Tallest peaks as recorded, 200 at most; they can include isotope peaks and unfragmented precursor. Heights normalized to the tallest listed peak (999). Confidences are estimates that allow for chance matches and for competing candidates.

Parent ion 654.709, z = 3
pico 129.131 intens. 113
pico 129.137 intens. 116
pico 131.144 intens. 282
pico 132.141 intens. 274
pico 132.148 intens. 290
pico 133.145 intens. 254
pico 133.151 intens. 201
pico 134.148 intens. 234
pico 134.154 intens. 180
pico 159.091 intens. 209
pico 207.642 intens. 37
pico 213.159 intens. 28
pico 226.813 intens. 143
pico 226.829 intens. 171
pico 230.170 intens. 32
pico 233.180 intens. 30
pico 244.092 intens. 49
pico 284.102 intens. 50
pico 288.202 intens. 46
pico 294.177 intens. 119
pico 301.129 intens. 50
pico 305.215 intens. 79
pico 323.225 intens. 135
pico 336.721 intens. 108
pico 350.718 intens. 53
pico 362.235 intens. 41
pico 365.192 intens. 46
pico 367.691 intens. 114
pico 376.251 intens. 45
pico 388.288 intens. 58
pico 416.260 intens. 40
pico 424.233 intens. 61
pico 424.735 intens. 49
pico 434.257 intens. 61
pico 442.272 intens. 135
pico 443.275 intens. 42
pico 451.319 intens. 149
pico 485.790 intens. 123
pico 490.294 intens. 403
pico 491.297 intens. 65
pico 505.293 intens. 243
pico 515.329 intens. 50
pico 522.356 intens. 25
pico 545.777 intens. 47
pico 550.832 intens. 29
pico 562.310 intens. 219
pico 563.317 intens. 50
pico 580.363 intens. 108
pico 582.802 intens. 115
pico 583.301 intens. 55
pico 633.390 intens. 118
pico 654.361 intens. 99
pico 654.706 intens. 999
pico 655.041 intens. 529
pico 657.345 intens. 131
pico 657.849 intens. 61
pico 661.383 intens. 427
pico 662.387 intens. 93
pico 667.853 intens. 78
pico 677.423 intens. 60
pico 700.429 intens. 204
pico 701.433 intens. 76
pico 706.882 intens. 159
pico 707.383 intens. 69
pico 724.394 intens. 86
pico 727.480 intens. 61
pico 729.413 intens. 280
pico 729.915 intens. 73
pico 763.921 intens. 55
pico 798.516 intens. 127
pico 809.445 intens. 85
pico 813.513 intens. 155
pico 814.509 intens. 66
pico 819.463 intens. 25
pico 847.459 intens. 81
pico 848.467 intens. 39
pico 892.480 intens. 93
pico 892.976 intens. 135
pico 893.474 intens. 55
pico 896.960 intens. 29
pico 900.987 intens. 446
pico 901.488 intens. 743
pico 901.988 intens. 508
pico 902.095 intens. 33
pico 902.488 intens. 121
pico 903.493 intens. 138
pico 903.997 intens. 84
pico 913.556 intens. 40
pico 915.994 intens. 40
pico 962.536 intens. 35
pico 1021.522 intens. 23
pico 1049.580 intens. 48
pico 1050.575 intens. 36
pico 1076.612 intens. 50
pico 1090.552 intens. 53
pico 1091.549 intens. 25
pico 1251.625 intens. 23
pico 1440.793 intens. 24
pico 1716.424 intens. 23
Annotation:
reporter 129.131
reporter 129.137
reporter 131.144
reporter 132.141
reporter 132.148
reporter 133.145
reporter 133.151
reporter 134.148
reporter 134.154
whole tag 305.215
b(1) 376.251
y(4) 416.260
b(2) 505.293
y(5) 515.329
b(7)²⁺ 582.802
b(7)²⁺ M+1 583.301
precursor³⁺ 654.706
precursor³⁺ M+1 655.041
b(9)²⁺ 667.853
b(10)²⁺ 724.394
y(7) 727.480
y(13)²⁺ 729.413
y(13)²⁺ M+1 729.915
y(8) 798.516
b(12)²⁺ 809.445
y(10) 1076.612
y(13)-NH3 1440.793
Putative peptide: (+304.21)-AEPQRYDAVLVAIGR
Estimated confidence: 99%
Next best: -
Elemental formula: C81[13C]7H145N23[15N]2O25
Calculated monoisotopic mass: 1961.1019 Da
Intensity explained: 39%
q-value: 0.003
Observed mass: 1961.105 Da
Termini: one end was not made by the enzyme
Order taken from the database: P3-R5, Y6-D7, I13-R15

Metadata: The proteins underwent trypsin digestion. Acquisition was done on Orbitrap Fusion Lumos.